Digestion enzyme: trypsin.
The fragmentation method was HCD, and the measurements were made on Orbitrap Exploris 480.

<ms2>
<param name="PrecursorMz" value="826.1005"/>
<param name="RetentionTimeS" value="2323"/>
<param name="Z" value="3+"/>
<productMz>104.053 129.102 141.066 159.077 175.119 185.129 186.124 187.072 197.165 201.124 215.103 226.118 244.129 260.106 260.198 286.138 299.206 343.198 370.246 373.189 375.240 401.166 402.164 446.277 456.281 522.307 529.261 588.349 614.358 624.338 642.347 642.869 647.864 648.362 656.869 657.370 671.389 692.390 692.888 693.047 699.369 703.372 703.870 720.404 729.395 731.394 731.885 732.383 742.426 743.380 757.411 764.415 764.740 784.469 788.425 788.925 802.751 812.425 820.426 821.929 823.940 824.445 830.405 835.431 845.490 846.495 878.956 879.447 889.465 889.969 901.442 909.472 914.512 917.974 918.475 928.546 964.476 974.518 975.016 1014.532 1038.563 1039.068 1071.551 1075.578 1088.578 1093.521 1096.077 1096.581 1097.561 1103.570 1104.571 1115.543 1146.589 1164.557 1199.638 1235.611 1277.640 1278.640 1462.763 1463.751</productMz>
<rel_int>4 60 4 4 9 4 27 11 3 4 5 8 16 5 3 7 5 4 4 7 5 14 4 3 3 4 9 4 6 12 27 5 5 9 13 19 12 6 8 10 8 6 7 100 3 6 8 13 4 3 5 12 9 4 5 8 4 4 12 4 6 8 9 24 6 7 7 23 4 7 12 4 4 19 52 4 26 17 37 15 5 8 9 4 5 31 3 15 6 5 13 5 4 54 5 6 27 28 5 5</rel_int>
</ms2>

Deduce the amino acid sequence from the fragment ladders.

Since the precursor at m/z 826.1005 has charge 3+, its neutral mass is 2475.280 Da.

From a start of water plus a proton (19.018), the y ions read from the C-terminal end:
y1 175.119: +156.101 = R
y3 375.240: +200.121 = possibly L/I + S, or T + V
y4 522.307: +147.067 = F
y6 720.404: +198.097 = possibly P + T
y7 835.431: +115.027 = D
y8 964.476: +129.045 = E
y9 1093.521: +129.045 = E
y10 1164.557: +71.036 = A
y11 1277.640: +113.083 = L/I
y13 1462.763: +185.123 = possibly G + K
The last y ion falls 1013.52 short of MH+, which corresponds to a gap of unknown composition

b ladder as read from the N-terminus, with a proton (1.007) as the base:
b(n) 187.072: +186.065 = possibly W, or A + D, or E + G
b(n) 286.138: +99.066 = V
b(n) 401.166: +115.028 = D
b(n) 529.261: +128.095 = K
b(n) 642.347: +113.086 = L/I
b(n) 699.369: +57.022 = G
b(n) 830.405: +131.036 = M
b(n) 901.442: +71.037 = A
b(n) 1014.532: +113.090 = L/I
b(n) 1071.551: +57.019 = G
b(n) 1199.638: +128.087 = K

What the steps support is <gap 186.065>VDKLGMALGKLAEED<gap 198.097>F<gap 200.121>R; they leave the rest open. I and L are not distinguished.

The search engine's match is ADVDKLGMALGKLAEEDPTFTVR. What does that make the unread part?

AD accounts for the 186.065 gap (calc. 186.064).
PT accounts for the 198.097 gap (calc. 198.100).
TV accounts for the 200.121 gap (calc. 200.116).
The whole peptide comes to 2475.268 Da, against 2475.280 measured.

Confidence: confident, 99%
What each peak is: 104.053 is M immonium | 159.077 is a2 | 175.119 is y1 | 185.129 is AL internal | 186.124 is GK internal | 187.072 is b2 | 215.103 is DV internal | 244.129 is DK internal | 260.106 is GMA internal | 286.138 is b3 | 299.206 is KLG internal | 343.198 is VDK internal | 370.246 is ALGK internal | 373.189 is LGMA internal | 375.240 is y3 | 401.166 is b4 | 456.281 is VDKL internal | 522.307 is y4 | 529.261 is b5 | 624.338 is b6-H2O | 642.347 is b6 | 647.864 is b13-H2O^2 | 648.362 is b13-NH3^2 | 656.869 is b13^2 | 657.370 is b13^2 iso1 | 692.390 is b14^2 | 692.888 is b14^2 iso1 | 699.369 is b7 | 703.372 is y12^2 | 703.870 is y12^2 iso1 | 720.404 is y6 | 731.885 is y13^2 | 732.383 is y13^2 iso1 | 788.425 is y14^2 | 788.925 is y14^2 iso1 | 812.425 is b16-H2O^2 | 820.426 is precursor-NH3^3 | 823.940 is y15^2 | 824.445 is y15^2 iso1 | 830.405 is b8 | 835.431 is y7 | 878.956 is b17^2 | 889.465 is y16^2 | 889.969 is y16^2 iso1 | 901.442 is b9 | 909.472 is y17-NH3^2 | 917.974 is y17^2 | 918.475 is b18-H2O^2 | 964.476 is y8 | 974.518 is y18^2 | 975.016 is y18^2 iso1 | 1014.532 is b10 | 1038.563 is y19^2 | 1039.068 is y19^2 iso1 | 1071.551 is b11 | 1093.521 is y9 | 1096.077 is y20^2 | 1164.557 is y10 | 1199.638 is b12 | 1277.640 is y11 | 1278.640 is y11 iso1 | 1462.763 is y13
Likely interfering peptide: LSDTMEEGTVAAWLK, 2+, precursor 825.91. Ions: 201.124 is b2 | 260.198 is y2 | 446.277 is y3 | 588.349 is y5 | 845.490 is y8 | 1103.570 is y10